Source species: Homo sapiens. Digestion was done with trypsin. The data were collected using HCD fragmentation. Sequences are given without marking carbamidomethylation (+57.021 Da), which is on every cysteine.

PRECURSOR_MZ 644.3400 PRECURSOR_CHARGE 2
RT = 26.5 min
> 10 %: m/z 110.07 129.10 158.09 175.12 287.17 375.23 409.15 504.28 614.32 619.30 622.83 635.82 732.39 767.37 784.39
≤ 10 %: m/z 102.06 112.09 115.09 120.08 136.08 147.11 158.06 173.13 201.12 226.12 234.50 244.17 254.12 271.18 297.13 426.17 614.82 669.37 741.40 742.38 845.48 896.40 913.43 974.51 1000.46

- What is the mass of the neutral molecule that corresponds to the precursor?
  Mass (neutral) 1286.665 Da, computed as (m/z − 1.00728) × 2.

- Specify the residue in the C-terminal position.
  It is arginine (R).

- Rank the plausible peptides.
  [+43.0058]-NREILDESLR
Confidence in the match: fairly confident, 90%
Other candidates: none

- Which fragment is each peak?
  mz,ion
102.06,imm. E
112.09,imm. R-NH3
158.06,b1
158.09,y1-NH3
173.13,int SL-CO
175.12,y1
201.12,int SL
271.18,y2-NH3
297.13,b2-NH3
375.23,y3
426.17,b3-NH3
504.28,y4
619.30,y5
635.82,precursor-NH3++
669.37,b5
732.39,y6
767.37,b6-NH3
784.39,b6
845.48,y7
896.40,b7-NH3
913.43,b7
974.51,y8
1000.46,b8

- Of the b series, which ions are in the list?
  b1, b5, b6, b7 and b8.

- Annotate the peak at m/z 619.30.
  Assignment for m/z 619.30: y5, i.e. the last 5 residues (DESLR), charge 1+.

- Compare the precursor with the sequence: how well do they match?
  m/z calculated: 644.3362. Resulting error: +5.9 ppm.